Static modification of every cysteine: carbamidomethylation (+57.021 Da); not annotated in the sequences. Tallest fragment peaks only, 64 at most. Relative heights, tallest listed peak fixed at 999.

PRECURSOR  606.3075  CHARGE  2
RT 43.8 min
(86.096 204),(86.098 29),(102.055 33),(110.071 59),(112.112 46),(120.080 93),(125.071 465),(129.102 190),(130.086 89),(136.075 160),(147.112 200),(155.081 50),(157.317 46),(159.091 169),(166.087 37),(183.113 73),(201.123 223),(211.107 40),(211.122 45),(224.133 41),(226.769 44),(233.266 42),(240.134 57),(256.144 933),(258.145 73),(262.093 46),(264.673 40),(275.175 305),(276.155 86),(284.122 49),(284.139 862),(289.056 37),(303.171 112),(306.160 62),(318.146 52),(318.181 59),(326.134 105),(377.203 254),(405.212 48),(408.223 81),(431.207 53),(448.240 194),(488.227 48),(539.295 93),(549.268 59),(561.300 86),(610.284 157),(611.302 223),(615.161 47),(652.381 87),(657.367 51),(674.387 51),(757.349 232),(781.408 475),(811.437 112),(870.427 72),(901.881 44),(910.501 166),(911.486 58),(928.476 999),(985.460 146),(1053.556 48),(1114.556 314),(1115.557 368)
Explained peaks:
y1 +K: 147.112
y2 +E: 276.155
y3 +T: 377.203
y4 +A: 448.240
y5 +Y: 611.302
y7 +GL: 781.408
y8 +F: 928.476
y9 +W: 1114.556
b2 +PW: 284.139
b3 +F: 431.207
b4 +G: 488.227
y1-H2O: 129.102
y1-NH3: 130.086
y2-H2O: 258.145
y9-NH3²⁺: 549.268
a2: 256.144
internal FGL: 318.181
internal GLYA: 405.212
imm. L/I: 86.096
imm. E: 102.055
imm. F: 120.080
imm. Y: 136.075
imm. W: 159.091
y9 M+1: 1115.557
Proposed sequence: PWFGLYATEK
Confidence: near certain, 99%
Mass error: -1.5 ppm; Explained intensity: 63%; Backbone bonds with an ion: 9 of 9; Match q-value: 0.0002; Termini: one end was not made by the enzyme; Stretches of unproven order: none

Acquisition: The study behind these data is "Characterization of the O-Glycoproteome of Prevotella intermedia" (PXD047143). Organism of origin: Prevotella intermedia ATCC 25611 = DSM 20706. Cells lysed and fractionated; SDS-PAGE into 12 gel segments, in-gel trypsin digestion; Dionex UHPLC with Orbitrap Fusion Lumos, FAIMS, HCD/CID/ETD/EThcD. Digestion was done with trypsin. Instrument used: Orbitrap Fusion Lumos.